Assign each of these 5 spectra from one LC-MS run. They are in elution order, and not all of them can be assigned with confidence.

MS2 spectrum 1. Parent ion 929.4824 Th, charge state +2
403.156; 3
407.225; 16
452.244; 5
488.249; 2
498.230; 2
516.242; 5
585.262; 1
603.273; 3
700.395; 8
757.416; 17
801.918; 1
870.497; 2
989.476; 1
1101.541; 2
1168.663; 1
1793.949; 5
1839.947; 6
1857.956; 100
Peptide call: GPTM[Oxidation]LSSGQLIGPPVPYK
Match probability: 0.90
Modifications: oxidation on M4; Formula: C84H136N20O25S; Share of listed intensity explained: 94%; Cleavages seen: 9 of 17; Order not fixed by the main ion series: G1-T3, G8-L10, P13-V15, P16-K18
Explained peaks:
403.156: b4+
407.225: y3+
452.244: b5-CH4SO+
488.249: a5+
498.230: b5-H2O+
516.242: b5+
585.262: b6-H2O+
603.273: b6+
700.395: y6+
757.416: y7+
801.918: y15++
870.497: y8+
1101.541: b11+
1168.663: y11+
1857.956: precursor+

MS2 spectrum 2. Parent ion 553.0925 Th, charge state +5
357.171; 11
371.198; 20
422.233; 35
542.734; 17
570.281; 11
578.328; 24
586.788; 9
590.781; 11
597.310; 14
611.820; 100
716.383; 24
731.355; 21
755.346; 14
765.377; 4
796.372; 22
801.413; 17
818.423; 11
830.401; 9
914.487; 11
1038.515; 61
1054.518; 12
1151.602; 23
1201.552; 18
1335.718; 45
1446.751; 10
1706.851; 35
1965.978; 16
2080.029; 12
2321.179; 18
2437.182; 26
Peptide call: IIVDLQNKMAGNELAIHWHGVFQK
Match probability: 0.90
Modifications: none; Formula: C126H197N35O33S; Share of listed intensity explained: 64%; Cleavages seen: 11 of 23; Order not fixed by the main ion series: I1-D4, L5-Q6, K8-M9, G11-E13, H17-H19, G20-V21, F22-K24
Explained peaks:
357.171: int(DLQ)
371.198: int(QNK)
422.233: y3+
578.328: y5+
611.820: y10++
818.423: y14++
1038.515: y8+
1151.602: y9+
1335.718: y11+
1446.751: y12-H2O+
1706.851: y15+
1965.978: y17+
2080.029: y18+
2321.179: y20+

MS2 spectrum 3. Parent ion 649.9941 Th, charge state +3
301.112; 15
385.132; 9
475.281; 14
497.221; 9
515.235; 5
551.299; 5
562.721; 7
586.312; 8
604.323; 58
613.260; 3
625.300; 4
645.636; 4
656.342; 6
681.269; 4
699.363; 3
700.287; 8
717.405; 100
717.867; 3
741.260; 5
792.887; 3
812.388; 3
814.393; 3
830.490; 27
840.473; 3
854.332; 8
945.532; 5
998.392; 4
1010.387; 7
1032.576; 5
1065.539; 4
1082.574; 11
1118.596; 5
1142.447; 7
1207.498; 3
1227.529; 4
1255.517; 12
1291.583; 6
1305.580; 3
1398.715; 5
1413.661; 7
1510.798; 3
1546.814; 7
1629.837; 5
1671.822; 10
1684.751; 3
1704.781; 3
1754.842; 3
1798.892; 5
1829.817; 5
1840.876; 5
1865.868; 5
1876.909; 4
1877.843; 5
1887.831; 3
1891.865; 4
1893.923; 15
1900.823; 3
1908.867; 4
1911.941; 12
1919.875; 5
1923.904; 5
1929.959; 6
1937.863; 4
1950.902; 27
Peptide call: NGETLDSISSNLLETNLK
Match probability: 0.90
Modifications: none; Formula: C81H138N22O33; Share of listed intensity explained: 46%; Cleavages seen: 8 of 17; Order not fixed by the main ion series: N1-E3, D6-I8, S9-N11, T15-K18
Explained peaks:
301.112: b3+
385.132: b4-NH3+
475.281: y4+
515.235: b5+
586.312: y5-H2O+
604.323: y5+
717.405: y6+
830.490: y7+
1118.596: y10+
1546.814: y14+
1629.837: y15-H2O+

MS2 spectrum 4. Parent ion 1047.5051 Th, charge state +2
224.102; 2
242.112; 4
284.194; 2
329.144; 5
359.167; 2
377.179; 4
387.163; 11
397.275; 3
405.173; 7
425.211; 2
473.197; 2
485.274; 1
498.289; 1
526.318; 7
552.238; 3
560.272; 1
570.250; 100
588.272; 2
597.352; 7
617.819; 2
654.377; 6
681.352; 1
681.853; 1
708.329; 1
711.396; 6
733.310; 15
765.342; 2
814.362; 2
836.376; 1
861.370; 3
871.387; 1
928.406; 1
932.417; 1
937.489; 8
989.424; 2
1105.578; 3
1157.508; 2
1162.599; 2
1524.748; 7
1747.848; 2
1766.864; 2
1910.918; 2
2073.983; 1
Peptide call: no reliable match

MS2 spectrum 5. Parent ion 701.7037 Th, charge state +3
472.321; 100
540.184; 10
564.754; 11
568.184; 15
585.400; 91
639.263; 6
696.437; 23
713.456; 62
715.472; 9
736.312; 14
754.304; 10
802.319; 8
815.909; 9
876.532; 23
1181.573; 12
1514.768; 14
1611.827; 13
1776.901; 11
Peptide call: GLGVFPSPDEEVYQLALLR
Match probability: 0.90
Modifications: none; Formula: C97H151N23O29; Share of listed intensity explained: 77%; Cleavages seen: 5 of 18; Order not fixed by the main ion series: G1-V4, F5-V12, A16-R19
Explained peaks:
472.321: y4+
585.400: y5+
696.437: y6-NH3+
713.456: y6+
876.532: y7+
1514.768: y13-H2O+
1611.827: y14-H2O+
1776.901: y15+

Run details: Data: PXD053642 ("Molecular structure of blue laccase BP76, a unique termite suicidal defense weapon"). The sample analysed here came from Neocapritermes taracua. Sample conditions: material: purified blue laccase BP76 protein; extract: LysC and trypsin digest. Proteolytic enzyme: trypsin. Acquisition was done on timsTOF SCP.